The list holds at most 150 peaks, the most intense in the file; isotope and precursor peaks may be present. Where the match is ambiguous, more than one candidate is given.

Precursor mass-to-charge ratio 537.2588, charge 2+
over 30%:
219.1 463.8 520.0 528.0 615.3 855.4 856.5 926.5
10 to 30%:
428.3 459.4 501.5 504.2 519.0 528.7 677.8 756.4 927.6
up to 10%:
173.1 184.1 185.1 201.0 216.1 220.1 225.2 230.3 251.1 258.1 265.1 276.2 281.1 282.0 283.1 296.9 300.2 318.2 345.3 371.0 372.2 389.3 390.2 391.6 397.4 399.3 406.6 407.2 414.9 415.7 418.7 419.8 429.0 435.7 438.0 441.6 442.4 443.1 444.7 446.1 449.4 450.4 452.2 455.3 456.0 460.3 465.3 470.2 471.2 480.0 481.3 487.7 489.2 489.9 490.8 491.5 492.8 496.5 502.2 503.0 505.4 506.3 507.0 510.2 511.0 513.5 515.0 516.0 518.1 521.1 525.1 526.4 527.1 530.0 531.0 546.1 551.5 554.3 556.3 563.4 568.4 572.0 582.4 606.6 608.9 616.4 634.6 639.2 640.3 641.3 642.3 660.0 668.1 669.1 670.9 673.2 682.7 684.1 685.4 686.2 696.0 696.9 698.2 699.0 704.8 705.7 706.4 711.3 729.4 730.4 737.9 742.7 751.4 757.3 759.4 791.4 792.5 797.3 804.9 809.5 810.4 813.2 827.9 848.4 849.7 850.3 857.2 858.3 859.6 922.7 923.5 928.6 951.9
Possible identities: {"SKENPEAVAE": "99%"}
Modified residues: none | Calculated monoisotopic mass: 1072.5037 Da | Precursor mass error: -0.6 ppm | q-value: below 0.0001 | Order not shown by the fragments: S1-K2, P5-E6
Peaks accounted for: b2 216.1; y2 219.1; y3 318.2; b3 345.3; y4 389.3; y4 isotope 390.2; b8(2+) 428.3; b4 459.4; b4 isotope 460.3; b9(2+) 463.8; precursor-H2O(2+) 528.0; y6 615.3; y6 isotope 616.4; b6 685.4; b6 isotope 686.2; y7 729.4; y7 isotope 730.4; b7 756.4; b7 isotope 757.3; b8 855.4; b8 isotope 856.5; b9 926.5; b9 isotope 927.6

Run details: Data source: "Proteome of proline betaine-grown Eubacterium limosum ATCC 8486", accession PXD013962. This sample is of Eubacterium limosum origin. The sample: strain: ATCC 8486; material: cells; medium: defined medium with 50 mM proline betaine; treatment: growth substrate proline betaine. The sample was digested using trypsin. Instrument used: Orbitrap Fusion. Fragment m/z values are accurate only to about 0.5.